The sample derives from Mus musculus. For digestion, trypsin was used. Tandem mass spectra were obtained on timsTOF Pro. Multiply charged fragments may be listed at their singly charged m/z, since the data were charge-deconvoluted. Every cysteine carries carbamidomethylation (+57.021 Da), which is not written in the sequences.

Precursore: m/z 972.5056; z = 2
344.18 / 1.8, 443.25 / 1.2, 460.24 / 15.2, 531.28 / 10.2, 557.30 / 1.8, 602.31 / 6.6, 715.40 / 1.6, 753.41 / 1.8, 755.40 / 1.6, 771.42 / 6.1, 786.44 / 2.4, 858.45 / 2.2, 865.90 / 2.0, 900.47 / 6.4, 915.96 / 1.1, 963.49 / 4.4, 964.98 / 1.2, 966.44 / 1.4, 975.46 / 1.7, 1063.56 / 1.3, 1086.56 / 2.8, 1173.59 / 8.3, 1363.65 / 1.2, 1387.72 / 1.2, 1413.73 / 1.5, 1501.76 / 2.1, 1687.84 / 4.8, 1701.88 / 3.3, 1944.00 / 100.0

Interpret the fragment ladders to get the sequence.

The precursor ion at m/z 972.5056 carries charge 2+, so its neutral mass is 1942.997 Da.

With water plus a proton (19.018) as the starting point, the y ladder from the C-terminus reads:
y ion 460.24: +441.22 = residues left unassigned
y ion 531.28: +71.04 = A
y ion 602.31: +71.03 = A
y ion 715.40: +113.09 = L/I
y ion 786.44: +71.04 = A
y ion 900.47: +114.03 = N
y ion 1086.56: +186.09 = W
y ion 1173.59: +87.03 = S
y ion 1387.72: +214.13 = tentatively L/I + T, order unknown
y ion 1501.76: +114.04 = N
y ion 1701.88: +200.12 = tentatively L/I + S, or T + V, order unknown
How far from the last y ion to MH+? 242.12 = tentatively E + L/I, or K + N, order unknown

Series: b; read from: N-terminus; start: a proton (1.007):
b ion 344.18: +343.17 = residues left unassigned
b ion 443.25: +99.07 = V
b ion 557.30: +114.05 = N
b ion 771.42: +214.12 = tentatively L/I + T, order unknown
b ion 858.45: +87.03 = S
b ion 1413.73: +555.28 = residues left unassigned

Joining the ladders at b 344.18 and y 1701.88: 101.05 = T

From these steps alone: [242.12 Da]TVN[214.12 Da]SWNALAA[441.22 Da]. L is written for L/I.

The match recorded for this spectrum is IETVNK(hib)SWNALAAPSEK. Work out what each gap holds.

- IE: calculated 242.127, observed 242.12
- K(hib): calculated 214.132, observed 214.12
- PSEK: calculated 441.222, observed 441.22
The whole peptide comes to 1943.000 Da, against 1942.997 measured.

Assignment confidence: 90%
Labelled peaks: p (1944.00), y4 (460.24), y5 (531.28), y11 (1173.59), y6 (602.31), y9 (900.47), b6 (771.42), p-H2O^2 (963.49), y15 (1701.88), y10 (1086.56), y8 (786.44), b7 (858.45), y13 (1501.76), b3 (344.18), b6-H2O (753.41), b5 (557.30), y7 (715.40), b12 (1413.73), b4 (443.25), y12 (1387.72), y16^2 (915.96)